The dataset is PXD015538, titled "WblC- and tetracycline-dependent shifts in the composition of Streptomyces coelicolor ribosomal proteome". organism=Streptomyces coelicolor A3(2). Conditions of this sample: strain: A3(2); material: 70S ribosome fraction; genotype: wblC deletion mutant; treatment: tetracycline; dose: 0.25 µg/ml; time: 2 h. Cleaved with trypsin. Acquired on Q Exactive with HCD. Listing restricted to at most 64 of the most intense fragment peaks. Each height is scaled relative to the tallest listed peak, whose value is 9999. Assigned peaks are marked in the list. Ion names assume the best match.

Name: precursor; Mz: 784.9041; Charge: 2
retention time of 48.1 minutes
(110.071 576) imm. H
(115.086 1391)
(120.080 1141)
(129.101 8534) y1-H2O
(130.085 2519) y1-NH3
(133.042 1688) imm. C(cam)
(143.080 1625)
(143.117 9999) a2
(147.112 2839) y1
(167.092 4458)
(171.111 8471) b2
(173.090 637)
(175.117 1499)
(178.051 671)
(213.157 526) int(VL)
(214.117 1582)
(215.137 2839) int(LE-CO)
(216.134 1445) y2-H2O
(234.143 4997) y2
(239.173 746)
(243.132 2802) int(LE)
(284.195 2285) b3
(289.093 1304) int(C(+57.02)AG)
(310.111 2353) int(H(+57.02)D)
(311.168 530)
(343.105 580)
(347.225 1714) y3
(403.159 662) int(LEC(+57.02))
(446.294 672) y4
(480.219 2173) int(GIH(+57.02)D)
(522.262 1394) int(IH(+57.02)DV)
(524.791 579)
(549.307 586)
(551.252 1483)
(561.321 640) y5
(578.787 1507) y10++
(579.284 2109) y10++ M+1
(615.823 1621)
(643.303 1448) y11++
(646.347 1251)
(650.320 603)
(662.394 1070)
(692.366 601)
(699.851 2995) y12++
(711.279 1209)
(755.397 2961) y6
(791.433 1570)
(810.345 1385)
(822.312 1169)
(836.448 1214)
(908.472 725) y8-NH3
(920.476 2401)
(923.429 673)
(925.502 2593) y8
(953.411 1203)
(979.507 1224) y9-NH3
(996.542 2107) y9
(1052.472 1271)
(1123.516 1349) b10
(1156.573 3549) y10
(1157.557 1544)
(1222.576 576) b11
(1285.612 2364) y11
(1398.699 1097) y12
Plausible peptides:
* AVLEC(+57.02)AGIH(+57.02)DVLSK, strong
Share of listed intensity explained: 71%; Bond coverage: 11 of 13; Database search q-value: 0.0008; From protein: Small ribosomal subunit protein uS5 (rpsE, P46790); Species: Streptomyces coelicolor; Residues whose order the peaks leave open: A1-V2, G7-I8